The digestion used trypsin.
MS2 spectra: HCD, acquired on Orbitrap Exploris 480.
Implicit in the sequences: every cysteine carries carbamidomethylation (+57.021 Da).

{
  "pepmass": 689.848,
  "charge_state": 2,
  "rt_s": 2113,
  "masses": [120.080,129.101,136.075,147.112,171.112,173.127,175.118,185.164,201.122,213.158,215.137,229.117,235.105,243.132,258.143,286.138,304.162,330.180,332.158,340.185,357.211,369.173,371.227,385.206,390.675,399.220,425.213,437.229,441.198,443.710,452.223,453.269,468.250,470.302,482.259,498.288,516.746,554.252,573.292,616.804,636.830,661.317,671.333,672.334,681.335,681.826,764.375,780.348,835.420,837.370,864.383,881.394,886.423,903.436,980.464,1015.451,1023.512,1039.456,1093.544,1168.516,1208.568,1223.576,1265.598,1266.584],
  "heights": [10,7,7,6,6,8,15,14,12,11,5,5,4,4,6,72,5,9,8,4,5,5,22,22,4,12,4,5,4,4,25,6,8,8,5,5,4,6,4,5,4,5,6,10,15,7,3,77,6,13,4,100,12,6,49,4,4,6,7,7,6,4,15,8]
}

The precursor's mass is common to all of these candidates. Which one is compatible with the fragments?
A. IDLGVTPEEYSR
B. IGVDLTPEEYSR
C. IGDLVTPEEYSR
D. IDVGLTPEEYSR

C
The b and y ions that match come to 12 for A, 12 for B, 15 for C and 11 for D.

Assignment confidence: 0.99
Marked peaks:
m/z 136.075: imm(Y)
m/z 171.112: b2
m/z 173.127: int VT-CO
m/z 175.118: y1
m/z 185.164: int LV-CO
m/z 201.122: int VT
m/z 213.158: int LV
m/z 229.117: int DL
m/z 258.143: a3
m/z 286.138: b3
m/z 371.227: a4
m/z 385.206: int GDLV
m/z 390.675: y6^2
m/z 399.220: b4
m/z 425.213: y3
m/z 441.198: y7^2
m/z 498.288: b5
m/z 554.252: y4
m/z 681.335: parent-NH3^2
m/z 780.348: y6
m/z 881.394: y7
m/z 980.464: y8
m/z 1093.544: y9
m/z 1208.568: y10
m/z 1265.598: y11